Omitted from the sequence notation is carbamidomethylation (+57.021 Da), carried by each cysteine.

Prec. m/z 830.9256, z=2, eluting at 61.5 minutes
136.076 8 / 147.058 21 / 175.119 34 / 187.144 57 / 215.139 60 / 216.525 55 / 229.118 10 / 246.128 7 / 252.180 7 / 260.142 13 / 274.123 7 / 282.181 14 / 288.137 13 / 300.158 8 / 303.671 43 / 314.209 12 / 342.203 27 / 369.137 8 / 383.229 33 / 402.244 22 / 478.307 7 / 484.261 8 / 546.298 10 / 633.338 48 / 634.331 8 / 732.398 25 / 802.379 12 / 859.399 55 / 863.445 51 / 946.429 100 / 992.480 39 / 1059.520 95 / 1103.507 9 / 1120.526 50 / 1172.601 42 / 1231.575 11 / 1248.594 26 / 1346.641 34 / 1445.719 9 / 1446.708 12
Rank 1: LDLAQQEMVSGNSIR (probable)
Monoisotopic mass: 1659.8250 Da | Mass error: +7.0 ppm | Backbone bonds with an ion: 10 of 14 | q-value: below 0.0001 | Protein: Response regulator transcription factor (IGS65_003560, A0AAX1K4X9) | Taxon: Streptococcus mutans | Residues whose order the peaks leave open: L1-D2, G11-I14
Labelled peaks:
136.076 8 [?] / 147.058 21 [?] / 175.119 34 [y1] / 187.144 57 [?] / 215.139 60 [?] / 216.525 55 [?] / 229.118 10 [b2] / 246.128 7 [?] / 252.180 7 [?] / 260.142 13 [?] / 274.123 7 [?] / 282.181 14 [?] / 288.137 13 [?] / 300.158 8 [internal DLA] / 303.671 43 [?] / 314.209 12 [a3] / 342.203 27 [b3] / 369.137 8 [?] / 383.229 33 [?] / 402.244 22 [?] / 478.307 7 [?] / 484.261 8 [?] / 546.298 10 [y5] / 633.338 48 [y6] / 634.331 8 [?] / 732.398 25 [y7] / 802.379 12 [?] / 859.399 55 [?] / 863.445 51 [y8] / 946.429 100 [?] / 992.480 39 [y9] / 1059.520 95 [?] / 1103.507 9 [y10-NH3] / 1120.526 50 [y10] / 1172.601 42 [?] / 1231.575 11 [y11-NH3] / 1248.594 26 [y11] / 1346.641 34 [?] / 1445.719 9 [?] / 1446.708 12 [?]

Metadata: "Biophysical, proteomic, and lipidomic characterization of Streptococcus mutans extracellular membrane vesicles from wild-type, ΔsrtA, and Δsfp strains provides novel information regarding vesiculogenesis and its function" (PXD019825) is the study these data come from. organism=Streptococcus mutans serotype C. Conditions of this sample: material: cytoplasmic membrane; medium: Terleckyj defined medium; genotype: wild type. Proteins were proteolysed with trypsin. For these measurements the instrument was Q Exactive HF.